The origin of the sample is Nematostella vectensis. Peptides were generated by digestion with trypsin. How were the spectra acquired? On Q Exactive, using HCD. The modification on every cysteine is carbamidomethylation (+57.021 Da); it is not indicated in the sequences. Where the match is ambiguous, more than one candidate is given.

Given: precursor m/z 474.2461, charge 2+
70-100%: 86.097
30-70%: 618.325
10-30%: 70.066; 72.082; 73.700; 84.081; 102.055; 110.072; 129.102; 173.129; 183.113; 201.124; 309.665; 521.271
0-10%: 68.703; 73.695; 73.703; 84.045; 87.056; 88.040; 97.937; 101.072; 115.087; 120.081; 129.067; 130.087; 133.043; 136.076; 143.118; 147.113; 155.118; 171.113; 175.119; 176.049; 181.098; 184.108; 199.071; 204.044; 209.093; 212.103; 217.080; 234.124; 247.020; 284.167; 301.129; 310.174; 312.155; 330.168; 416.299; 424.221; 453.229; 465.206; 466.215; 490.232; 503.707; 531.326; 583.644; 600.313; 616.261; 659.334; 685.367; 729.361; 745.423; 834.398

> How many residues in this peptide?
Its length is 8 residues.

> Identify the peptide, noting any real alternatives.
LSEPPNYK [0.99]

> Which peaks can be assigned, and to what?
- imm. P, 70.066
- imm. E-H2O, 84.045
- imm. K-NH3, 84.081
- imm. L/I, 86.097
- imm. N, 87.056
- imm. E, 102.055
- y1-H2O, 129.102
- y1-NH3, 130.087
- imm. Y, 136.076
- y1, 147.113
- a2, 173.129
- b2-H2O, 183.113
- int. PN-CO, 184.108
- int. SE-H2O, 199.071
- b2, 201.124
- int. PN, 212.103
- int. SE, 217.080
- y5++, 309.665
- y2, 310.174
- b3-H2O, 312.155
- b3, 330.168
- y3, 424.221
- y4, 521.271
- y5, 618.325
- y6-H2O, 729.361
- y7, 834.398